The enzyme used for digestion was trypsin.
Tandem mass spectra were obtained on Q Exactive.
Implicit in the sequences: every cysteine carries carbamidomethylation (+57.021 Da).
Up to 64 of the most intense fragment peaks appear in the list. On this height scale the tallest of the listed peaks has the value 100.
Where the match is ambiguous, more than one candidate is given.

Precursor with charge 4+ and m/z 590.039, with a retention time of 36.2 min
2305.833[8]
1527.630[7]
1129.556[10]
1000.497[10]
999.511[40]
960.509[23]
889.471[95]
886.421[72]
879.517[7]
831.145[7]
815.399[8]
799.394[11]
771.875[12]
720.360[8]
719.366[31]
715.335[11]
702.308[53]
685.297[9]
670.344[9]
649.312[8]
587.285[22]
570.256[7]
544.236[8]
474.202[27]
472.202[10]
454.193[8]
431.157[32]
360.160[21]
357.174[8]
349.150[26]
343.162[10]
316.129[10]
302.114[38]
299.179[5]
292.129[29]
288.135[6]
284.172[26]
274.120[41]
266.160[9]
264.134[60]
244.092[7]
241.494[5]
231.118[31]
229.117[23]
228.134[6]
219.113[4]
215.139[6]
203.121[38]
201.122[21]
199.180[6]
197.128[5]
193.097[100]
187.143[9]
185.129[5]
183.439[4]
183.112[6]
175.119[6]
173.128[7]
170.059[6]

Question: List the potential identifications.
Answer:
1) MVENLDILDWELSEEEKHK - 0.99

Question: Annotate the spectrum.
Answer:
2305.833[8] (unassigned)
1527.630[7] (unassigned)
1129.556[10] (unassigned)
1000.497[10] (unassigned)
999.511[40] (y8)
960.509[23] (unassigned)
889.471[95] (unassigned)
886.421[72] (y7)
879.517[7] (unassigned)
831.145[7] (unassigned)
815.399[8] (b7)
799.394[11] (y6)
771.875[12] (y12++)
720.360[8] (unassigned)
719.366[31] (unassigned)
715.335[11] (y11++)
702.308[53] (b6)
685.297[9] (unassigned)
670.344[9] (y5)
649.312[8] (y10-NH3++)
587.285[22] (b5)
570.256[7] (b5-NH3)
544.236[8] (int LDWE)
474.202[27] (b4)
472.202[10] (int ENLD)
454.193[8] (unassigned)
431.157[32] (int DWE)
360.160[21] (b3)
357.174[8] (unassigned)
349.150[26] (unassigned)
343.162[10] (int VEN)
316.129[10] (unassigned)
302.114[38] (unassigned)
299.179[5] (unassigned)
292.129[29] (unassigned)
288.135[6] (unassigned)
284.172[26] (y2)
274.120[41] (unassigned)
266.160[9] (y2-H2O)
264.134[60] (unassigned)
244.092[7] (unassigned)
241.494[5] (unassigned)
231.118[31] (b2)
229.117[23] (unassigned)
228.134[6] (unassigned)
219.113[4] (unassigned)
215.139[6] (unassigned)
203.121[38] (a2)
201.122[21] (unassigned)
199.180[6] (unassigned)
197.128[5] (unassigned)
193.097[100] (unassigned)
187.143[9] (unassigned)
185.129[5] (unassigned)
183.439[4] (unassigned)
183.112[6] (unassigned)
175.119[6] (unassigned)
173.128[7] (unassigned)
170.059[6] (unassigned)

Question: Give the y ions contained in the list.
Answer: y2, y5, y6, y7, y8, y11 and y12.

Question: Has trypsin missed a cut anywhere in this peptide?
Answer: Yes, 1; the enzyme did not cut after K17.

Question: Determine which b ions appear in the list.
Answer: b2, b3, b4, b5, b6 and b7.